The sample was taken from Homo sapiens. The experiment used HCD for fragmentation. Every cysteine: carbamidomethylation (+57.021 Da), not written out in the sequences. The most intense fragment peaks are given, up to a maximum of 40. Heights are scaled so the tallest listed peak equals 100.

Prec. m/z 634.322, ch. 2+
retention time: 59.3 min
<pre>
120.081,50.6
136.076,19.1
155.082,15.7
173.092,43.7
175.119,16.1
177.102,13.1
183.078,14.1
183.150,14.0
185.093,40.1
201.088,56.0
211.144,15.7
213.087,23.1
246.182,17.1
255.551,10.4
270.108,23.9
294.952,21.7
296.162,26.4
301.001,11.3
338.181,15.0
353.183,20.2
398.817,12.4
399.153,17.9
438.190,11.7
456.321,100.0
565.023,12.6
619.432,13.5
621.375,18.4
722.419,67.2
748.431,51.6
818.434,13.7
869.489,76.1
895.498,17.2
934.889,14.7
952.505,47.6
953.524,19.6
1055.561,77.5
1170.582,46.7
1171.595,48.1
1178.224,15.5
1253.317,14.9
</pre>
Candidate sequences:
  PDGEFTALVYR [confident, 99%]
From protein: Intraflagellar transport protein 70A (IFT70A, Q86WT1); Location: 10-20; Organism: Homo sapiens; Order not shown by the fragments: A7-V9
Ions assigned: {"120.081": "immonium F", "136.076": "immonium Y", "155.082": "int TA-H2O", "173.092": "int TA", "175.119": "y1", "185.093": "a2", "213.087": "b2", "270.108": "b3", "338.181": "y2", "399.153": "b4", "621.375": "y5", "722.419": "y6", "869.489": "y7", "1055.561": "y9", "1170.582": "y10", "1171.595": "y10 isotope"}